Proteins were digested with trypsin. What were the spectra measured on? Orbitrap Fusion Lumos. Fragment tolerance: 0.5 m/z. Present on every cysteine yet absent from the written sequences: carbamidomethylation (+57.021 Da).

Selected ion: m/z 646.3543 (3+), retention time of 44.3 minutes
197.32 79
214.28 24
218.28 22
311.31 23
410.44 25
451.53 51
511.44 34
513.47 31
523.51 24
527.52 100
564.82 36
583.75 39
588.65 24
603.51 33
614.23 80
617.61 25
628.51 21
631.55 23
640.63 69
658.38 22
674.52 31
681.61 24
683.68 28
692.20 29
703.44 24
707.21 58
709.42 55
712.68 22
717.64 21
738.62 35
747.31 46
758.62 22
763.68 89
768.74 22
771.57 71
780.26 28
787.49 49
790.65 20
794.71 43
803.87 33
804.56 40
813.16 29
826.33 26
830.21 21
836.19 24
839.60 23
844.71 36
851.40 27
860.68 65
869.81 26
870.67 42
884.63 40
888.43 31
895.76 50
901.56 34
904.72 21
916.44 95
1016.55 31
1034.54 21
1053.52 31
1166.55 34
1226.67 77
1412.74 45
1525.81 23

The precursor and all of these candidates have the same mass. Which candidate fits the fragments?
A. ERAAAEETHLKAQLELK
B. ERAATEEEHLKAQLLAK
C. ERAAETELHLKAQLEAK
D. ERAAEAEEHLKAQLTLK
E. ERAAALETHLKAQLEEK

B = ERAATEEEHLKAQLLAK.

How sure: 99%
Ion assignments: b9^2 527.52; b8 916.44; y7 771.57; b15^2 860.68; b7 787.49; b13^2 747.31; y8 884.63; b10^2 583.75; y9^2 511.44; b10 1166.55; b14^2 803.87; y16^3 603.51; b9 1053.52; b12^2 683.68; b15-18^2 851.40; y15^2 826.33; y11-18^2 631.55; y2 218.28; b6 658.38; y16^2 904.72